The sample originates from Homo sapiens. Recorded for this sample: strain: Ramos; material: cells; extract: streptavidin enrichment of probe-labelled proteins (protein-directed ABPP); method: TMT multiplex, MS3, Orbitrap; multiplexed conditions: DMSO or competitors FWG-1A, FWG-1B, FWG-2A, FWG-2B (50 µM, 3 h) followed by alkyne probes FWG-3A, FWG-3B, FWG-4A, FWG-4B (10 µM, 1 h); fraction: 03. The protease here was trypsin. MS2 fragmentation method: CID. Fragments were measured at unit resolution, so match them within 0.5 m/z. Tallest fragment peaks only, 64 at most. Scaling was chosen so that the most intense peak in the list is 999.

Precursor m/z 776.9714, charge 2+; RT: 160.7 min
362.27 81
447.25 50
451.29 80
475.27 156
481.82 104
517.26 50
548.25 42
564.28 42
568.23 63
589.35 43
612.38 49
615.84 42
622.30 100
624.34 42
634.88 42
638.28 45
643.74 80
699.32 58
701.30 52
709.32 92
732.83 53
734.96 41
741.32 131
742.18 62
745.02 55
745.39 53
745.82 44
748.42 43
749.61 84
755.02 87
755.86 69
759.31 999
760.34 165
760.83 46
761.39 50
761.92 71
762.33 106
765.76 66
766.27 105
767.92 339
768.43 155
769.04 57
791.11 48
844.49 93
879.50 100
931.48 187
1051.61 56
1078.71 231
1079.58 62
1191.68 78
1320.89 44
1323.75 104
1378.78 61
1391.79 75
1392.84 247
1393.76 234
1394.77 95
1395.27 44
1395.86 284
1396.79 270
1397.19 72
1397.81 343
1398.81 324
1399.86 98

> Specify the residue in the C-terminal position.
That is arginine (R).

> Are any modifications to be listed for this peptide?
Affirmative: a TMTpro tag on the N-terminus.

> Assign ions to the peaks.
844.49 = y8, 931.48 = y9, 1078.71 = y10, 1191.68 = y11, 362.27 = b1, 475.27 = b2, 622.30 = b3, 709.32 = b4, 766.27 = b5, 879.50 = b6, 1051.61 = b8, 1378.78 = b11, 748.42 = b5-H2O, 447.25 = a2, 767.92 = precursor-H2O++, 1079.58 = y10 13C

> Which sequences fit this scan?
[+304.2071]-GLFSGLTATLLR
Conf.: almost certain